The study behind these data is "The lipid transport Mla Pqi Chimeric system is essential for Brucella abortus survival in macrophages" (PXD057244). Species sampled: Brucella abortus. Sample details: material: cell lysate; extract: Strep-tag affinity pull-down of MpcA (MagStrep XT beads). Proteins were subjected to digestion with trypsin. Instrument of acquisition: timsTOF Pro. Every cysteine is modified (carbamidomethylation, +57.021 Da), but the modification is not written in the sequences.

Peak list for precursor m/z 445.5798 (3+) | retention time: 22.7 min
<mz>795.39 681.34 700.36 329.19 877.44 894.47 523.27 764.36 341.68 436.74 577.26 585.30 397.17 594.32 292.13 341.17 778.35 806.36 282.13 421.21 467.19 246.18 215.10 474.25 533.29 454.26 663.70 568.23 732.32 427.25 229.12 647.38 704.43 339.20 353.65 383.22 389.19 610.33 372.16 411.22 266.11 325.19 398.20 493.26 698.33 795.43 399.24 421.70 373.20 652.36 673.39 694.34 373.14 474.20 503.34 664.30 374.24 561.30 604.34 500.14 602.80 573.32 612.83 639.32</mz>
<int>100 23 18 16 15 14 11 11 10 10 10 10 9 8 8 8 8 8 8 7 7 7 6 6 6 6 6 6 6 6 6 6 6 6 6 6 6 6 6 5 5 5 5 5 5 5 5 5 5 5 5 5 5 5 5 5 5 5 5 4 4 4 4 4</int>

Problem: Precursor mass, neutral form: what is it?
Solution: That works out to 1333.718 Da: (m/z − 1.00728) × 3.

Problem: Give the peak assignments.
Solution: 329.19 = y3 +GPR, 523.27 = y5 +GH, 594.32 = y6 +A, 681.34 = y7 +S, 341.17 = y7^2, 795.39 = y8 +N, 398.20 = y8^2, 894.47 = y9 +V, 229.12 = b2 +ID, 778.35 = y8-NH3, 389.19 = y8-H2O^2, 877.44 = y9-NH3, 602.80 = y12-NH3^2, 795.43 = b8-NH3, 215.10 = int DV

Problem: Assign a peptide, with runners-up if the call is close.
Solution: IDVLVNSAGHGPR
Chance of being right: 99%